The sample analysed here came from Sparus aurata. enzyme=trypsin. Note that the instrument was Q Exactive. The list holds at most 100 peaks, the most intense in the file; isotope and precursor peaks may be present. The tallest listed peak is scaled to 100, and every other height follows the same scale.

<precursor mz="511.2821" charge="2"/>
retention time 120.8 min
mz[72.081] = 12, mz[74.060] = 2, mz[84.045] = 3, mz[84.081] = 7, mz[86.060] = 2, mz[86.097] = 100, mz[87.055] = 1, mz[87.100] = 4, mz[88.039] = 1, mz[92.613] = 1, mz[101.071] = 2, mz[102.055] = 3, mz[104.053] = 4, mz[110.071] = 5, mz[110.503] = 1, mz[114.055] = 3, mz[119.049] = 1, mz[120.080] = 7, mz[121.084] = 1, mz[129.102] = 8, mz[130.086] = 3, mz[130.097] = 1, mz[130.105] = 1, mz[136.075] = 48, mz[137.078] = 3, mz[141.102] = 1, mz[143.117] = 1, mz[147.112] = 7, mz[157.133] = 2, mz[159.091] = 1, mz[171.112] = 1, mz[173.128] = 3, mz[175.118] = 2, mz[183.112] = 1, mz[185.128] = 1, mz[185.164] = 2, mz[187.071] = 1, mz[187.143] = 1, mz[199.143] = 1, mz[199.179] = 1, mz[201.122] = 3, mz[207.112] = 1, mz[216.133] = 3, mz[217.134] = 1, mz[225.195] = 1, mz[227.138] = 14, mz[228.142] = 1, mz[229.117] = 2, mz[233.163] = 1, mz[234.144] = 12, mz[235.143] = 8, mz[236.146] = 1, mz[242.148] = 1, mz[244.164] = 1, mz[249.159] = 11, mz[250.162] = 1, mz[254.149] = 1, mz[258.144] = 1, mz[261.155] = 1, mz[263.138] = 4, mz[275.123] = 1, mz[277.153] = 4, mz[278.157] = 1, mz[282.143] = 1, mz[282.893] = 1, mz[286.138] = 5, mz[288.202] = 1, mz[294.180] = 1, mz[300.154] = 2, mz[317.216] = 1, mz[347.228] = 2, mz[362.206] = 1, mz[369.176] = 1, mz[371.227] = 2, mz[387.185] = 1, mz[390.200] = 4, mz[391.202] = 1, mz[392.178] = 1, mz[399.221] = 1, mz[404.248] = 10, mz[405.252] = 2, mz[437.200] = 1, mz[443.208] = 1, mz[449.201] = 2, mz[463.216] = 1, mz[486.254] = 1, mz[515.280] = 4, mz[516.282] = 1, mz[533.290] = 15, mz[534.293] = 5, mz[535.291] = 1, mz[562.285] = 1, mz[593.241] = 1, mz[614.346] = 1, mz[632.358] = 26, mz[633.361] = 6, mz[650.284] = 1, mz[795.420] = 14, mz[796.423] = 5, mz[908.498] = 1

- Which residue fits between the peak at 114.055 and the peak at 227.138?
  The two peaks differ by 113.083; this matches leucine or isoleucine (L/I), residue mass 113.084.

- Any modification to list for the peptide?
  Yes, record acetylation on the N-terminus.

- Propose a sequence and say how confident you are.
  [Acetyl]-ALYVEGLSK
How sure: very high, 99%
Next best: nothing close

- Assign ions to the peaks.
  86.097: imm. L/I; 136.075: imm. Y; 632.358: y6; 533.290: y5; 795.420: y7; 227.138: b2; 234.144: y2; 72.081: imm. V; 249.159: int(LY-CO); 404.248: y4; 129.102: y1-H2O; 235.143: int(YV-CO); 147.112: y1; 84.081: imm. K-NH3; 633.361: y6 isotope; 796.423: y7 isotope; 534.293: y5 isotope; 286.138: int(VEG); 87.100: imm. L/I isotope; 515.280: y5-H2O; 263.138: int(YV); 277.153: int(LY); 390.200: b3; 137.078: imm. Y isotope; 201.122: int(LS); 114.055: b1; 84.045: imm. E-H2O; 130.086: y1-NH3; 216.133: y2-H2O; 102.055: imm. E; 173.128: int(LS-CO); 86.060: a1; 229.117: int(VE); 347.228: y3; 300.154: int(EGL); 449.201: int(YVEG); 405.252: y4 isotope; 362.206: a3; 228.142: b2 isotope; 199.143: a2; 187.071: int(EG); 258.144: y5-H2O++; 250.162: int(LY-CO) isotope; 143.117: int(GL-CO); 391.202: b3 isotope; 282.143: int(EGL-H2O); 171.112: int(GL); 908.498: y8; 183.112: int(LS-H2O); 614.346: y6-H2O; 387.185: int(EGLS); 236.146: int(YV-CO) isotope; 392.178: int(YVE); 399.221: int(VEGL); 278.157: int(LY) isotope; 535.291: y5 2nd isotope; 217.134: y2-H2O isotope; 130.105: y1-H2O isotope; 516.282: y5-H2O isotope

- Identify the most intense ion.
  m/z 86.097 is imm. L/I: the immonium ion of leucine or isoleucine.

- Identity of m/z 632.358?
  m/z 632.358 is assigned as y6, that is, the last 6 residues (VEGLSK), charge 1+.

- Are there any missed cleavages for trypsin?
  Zero.